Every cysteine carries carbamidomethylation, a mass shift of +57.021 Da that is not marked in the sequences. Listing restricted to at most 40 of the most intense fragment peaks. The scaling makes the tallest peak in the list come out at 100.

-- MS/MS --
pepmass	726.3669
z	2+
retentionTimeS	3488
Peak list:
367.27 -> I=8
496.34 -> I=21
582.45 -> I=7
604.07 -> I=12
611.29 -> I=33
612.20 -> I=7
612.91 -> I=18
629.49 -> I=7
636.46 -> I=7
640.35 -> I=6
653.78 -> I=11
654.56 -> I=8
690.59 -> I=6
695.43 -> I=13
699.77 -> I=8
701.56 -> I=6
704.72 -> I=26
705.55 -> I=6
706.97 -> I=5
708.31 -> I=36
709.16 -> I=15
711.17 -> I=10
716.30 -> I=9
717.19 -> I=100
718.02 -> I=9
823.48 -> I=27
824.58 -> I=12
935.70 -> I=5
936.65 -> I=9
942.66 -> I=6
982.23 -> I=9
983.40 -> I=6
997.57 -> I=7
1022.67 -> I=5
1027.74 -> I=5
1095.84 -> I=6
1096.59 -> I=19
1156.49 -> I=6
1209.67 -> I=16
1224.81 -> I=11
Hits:
- NLQCLVIDEADR(+6.02) (prob. 0.99)
PTMs: a heavy SILAC label on R12 | Mass error: +0.8 ppm | Backbone bonds with an ion: 8 of 11 | Precursor neutral mass: 1450.719 Da | Residues the ladder does not order: N1-L2, V6-I7, D11-R12
Fragment annotation: {"367.27": "y3", "496.34": "y4", "604.07": "y10-18^2", "611.29": "y5", "612.20": "y5 iso1", "612.91": "y10^2", "629.49": "b5", "717.19": "p-18^2", "823.48": "y7", "824.58": "y7 iso1", "936.65": "y8", "1096.59": "y9", "1156.49": "b10", "1224.81": "y10"}

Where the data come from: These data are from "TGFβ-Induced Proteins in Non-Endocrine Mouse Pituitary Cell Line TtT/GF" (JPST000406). The sample comes from Mus musculus. Sample conditions: strain: TtT/GF; material: cultured cells; silac mix: vehicle (light) and SB431542 TGFβ receptor I inhibitor (heavy); fraction: fraction 2. Protease used: trypsin. Spectrometer: LTQ Orbitrap. Low-resolution MS/MS; allow 0.5 m/z on fragment masses.